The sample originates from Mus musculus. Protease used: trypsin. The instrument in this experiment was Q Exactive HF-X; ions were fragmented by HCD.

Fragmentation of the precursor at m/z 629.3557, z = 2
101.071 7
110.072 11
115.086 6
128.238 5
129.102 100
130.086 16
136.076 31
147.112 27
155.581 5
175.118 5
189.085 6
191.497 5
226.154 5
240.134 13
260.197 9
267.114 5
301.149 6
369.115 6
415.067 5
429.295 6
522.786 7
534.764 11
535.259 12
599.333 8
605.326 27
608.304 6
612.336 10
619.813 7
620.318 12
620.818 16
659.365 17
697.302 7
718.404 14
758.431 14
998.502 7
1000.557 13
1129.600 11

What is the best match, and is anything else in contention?
KEELVAEQAIK (confidence 85%); else KEELVAEQALK (confidence 15%)
Mass alone cannot separate the I and L versions.

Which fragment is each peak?
101.07: Q immonium | 129.10: y1-H2O+ | 130.09: y1-NH3+ | 147.11: y1+ | 240.13: b2-H2O+ | 260.20: y2+ | 599.33: b5+ | 659.37: y6+ | 758.43: y7+ | 998.50: b9+ | 1000.56: y9+ | 1129.60: y10+

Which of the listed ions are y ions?
y1, y2, y6, y7, y9 and y10.

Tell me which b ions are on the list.
b5 and b9.

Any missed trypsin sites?
Uncut after K1; total 1.